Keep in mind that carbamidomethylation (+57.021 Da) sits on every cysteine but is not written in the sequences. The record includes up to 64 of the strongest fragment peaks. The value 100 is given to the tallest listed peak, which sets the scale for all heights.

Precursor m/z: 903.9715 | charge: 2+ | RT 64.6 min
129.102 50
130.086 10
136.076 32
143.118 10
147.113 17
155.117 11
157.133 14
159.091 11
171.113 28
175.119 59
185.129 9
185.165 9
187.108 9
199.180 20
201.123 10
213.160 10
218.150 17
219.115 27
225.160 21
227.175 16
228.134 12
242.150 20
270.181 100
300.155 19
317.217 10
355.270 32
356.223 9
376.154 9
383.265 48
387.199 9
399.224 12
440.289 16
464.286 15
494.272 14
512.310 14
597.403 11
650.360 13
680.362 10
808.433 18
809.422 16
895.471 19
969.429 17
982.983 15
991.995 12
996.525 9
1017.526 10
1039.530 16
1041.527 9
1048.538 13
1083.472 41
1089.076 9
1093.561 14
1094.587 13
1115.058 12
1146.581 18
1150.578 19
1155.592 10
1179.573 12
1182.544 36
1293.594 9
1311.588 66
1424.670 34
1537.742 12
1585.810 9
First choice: IGVLIEVNCETDFVAK (prob. 99%)
Modified residues: only the fixed ones
Calculated mass: 1805.9233 Da
Matched intensity: 50%
Bonds covered: 12 of 15
Order not shown by the fragments: I1-G2, C9-E10, T11-D12
Explained peaks:
| m/z | ion |
|---|---|
| 147.11 | y1 +K |
| 218.15 | y2 +A |
| 317.22 | y3 +V |
| 464.29 | y4 +F |
| 680.36 | y6 +TD |
| 969.43 | y8 +CE |
| 1083.47 | y9 +N |
| 1182.54 | y10 +V |
| 1311.59 | y11 +E |
| 1424.67 | y12 +I |
| 1537.74 | y13 +L |
| 171.11 | b2 +IG |
| 270.18 | b3 +V |
| 383.27 | b4 +L |
| 129.10 | y1-18 |
| 130.09 | y1-17 |
| 201.12 | y2-17 |
| 143.12 | a2 |
| 355.27 | a4 |
| 185.17 | int VL-28 |
| 199.18 | int LI-28 |
| 213.16 | int VL |
| 227.18 | int LI |

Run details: In terms of species, the sample is from Moorella thermoacetica ATCC 39073. Sample conditions: strain: ATCC 39073; material: spores; treatment: sporulation at 55 °C; medium: meat liver agar; extract: total spore protein extract. Cleavage enzyme: trypsin. Spectra were recorded on Exactive Plus using HCD fragmentation.